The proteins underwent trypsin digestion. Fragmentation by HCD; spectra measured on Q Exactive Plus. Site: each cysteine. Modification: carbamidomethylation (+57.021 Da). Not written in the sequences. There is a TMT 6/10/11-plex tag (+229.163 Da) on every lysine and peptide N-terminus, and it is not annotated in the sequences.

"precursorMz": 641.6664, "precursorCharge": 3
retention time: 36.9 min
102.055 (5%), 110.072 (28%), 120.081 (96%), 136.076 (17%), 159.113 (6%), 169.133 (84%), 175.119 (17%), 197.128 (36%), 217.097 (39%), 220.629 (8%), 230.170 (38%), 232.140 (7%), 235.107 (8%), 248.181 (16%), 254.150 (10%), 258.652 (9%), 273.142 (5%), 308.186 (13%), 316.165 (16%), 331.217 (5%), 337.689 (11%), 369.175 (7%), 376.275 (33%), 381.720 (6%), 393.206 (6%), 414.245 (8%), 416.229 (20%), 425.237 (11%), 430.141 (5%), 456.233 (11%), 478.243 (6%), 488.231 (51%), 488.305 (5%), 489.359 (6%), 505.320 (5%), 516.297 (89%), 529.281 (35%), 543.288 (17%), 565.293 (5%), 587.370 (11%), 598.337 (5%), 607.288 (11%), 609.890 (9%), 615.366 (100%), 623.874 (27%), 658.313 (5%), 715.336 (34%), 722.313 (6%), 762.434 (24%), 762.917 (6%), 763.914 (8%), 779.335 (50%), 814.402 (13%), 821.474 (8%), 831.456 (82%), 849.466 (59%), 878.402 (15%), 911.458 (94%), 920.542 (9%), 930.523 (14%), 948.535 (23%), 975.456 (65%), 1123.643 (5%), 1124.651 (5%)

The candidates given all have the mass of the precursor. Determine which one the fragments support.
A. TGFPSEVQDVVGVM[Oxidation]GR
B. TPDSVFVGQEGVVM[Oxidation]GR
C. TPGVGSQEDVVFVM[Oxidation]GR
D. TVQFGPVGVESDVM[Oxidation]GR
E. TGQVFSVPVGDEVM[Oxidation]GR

Candidate E, TGQVFSVPVGDEVM[Oxidation]GR.

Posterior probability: 99%
Explained peaks: imm. E 102.055 | imm. F 120.081 | int(VP-CO) 169.133 | y1 175.119 | int(VP) 197.128 | int(FS-H2O) 217.097 | whole tag 230.170 | y2 232.140 | int(FS) 235.107 | int(PVG) 254.150 | b1 331.217 | int(PVGD) 369.175 | y4-CH4SO 414.245 | y9-CH4SO++ 456.233 | y4 478.243 | y9++ 488.231 | a3 488.305 | b3 516.297 | y5-CH4SO 543.288 | a4 587.370 | b4-NH3 598.337 | y5 607.288 | b4 615.366 | y6-CH4SO 658.313 | y7-CH4SO 715.336 | y6 722.313 | b5 762.434 | y7 779.335 | y8-CH4SO 814.402 | a6 821.474 | b6-H2O 831.456 | b6 849.466 | y8 878.402 | y9-CH4SO 911.458 | a7 920.542 | b7-H2O 930.523 | b7 948.535 | y9 975.456